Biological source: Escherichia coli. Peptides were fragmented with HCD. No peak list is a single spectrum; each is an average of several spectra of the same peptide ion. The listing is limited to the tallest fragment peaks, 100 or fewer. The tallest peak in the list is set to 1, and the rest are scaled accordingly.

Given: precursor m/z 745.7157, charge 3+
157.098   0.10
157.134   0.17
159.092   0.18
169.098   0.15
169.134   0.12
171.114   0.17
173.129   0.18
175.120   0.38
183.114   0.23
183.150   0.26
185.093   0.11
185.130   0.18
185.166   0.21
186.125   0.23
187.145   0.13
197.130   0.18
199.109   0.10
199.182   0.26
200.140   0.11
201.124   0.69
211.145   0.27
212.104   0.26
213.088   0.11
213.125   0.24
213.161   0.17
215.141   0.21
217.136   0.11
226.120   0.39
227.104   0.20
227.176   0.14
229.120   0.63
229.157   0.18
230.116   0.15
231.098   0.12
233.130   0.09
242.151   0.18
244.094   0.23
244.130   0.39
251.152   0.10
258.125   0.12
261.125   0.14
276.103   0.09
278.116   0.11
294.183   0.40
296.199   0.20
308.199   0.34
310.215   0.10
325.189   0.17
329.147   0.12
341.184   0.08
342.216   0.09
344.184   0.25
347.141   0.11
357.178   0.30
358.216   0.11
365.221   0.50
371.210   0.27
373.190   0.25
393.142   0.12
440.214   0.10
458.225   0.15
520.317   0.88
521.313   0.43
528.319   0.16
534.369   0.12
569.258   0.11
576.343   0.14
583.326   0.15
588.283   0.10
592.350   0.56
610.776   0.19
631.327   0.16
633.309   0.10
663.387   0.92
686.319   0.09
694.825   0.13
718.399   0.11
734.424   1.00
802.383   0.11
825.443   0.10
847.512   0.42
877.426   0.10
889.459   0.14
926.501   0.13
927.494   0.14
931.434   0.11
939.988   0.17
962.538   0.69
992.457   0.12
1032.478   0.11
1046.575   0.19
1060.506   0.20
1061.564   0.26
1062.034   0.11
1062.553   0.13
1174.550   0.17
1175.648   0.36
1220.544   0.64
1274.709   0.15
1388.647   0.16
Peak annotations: [(294.183, "y2 +FK"), (365.221, "y3 +A"), (183.114, "y3^2"), (521.313, "y5 +GV"), (592.350, "y6 +A"), (663.387, "y7 +A"), (734.424, "y8 +A"), (847.512, "y9 +L"), (962.538, "y10 +D"), (1175.648, "y12 +NV"), (1274.709, "y13 +V"), (889.459, "y17^2"), (939.988, "y18^2 +T"), (229.120, "b2 +LD"), (357.178, "b3 +Q"), (458.225, "b4 +T"), (1060.506, "b9"), (1174.550, "b10 +N"), (1388.647, "b12 +VD"), (694.825, "b12^2"), (440.214, "b4-H2O"), (569.258, "b5-H2O"), (686.319, "b12-NH3^2"), (877.426, "b17-H2O^2"), (201.124, "a2"), (157.098, "GV internal"), (157.134, "LA-CO internal"), (171.114, "VA internal"), (185.130, "LA internal"), (212.104, "QT-H2O internal"), (213.088, "TE-H2O internal"), (230.116, "QT internal"), (231.098, "TE internal"), (244.094, "DQ internal"), (244.130, "DK internal"), (329.147, "NVD internal"), (342.216, "KVN internal")]
Plausible peptides:
1. LDQTEMDKVNVDLAAAGVAFK: 99%
Calculated mass: 2234.1253 Da
Bond coverage: 14 of 20
Protein's organism: Escherichia coli
Stretches of unproven order: L1-D2, E5-K8, G17-V18, F20-K21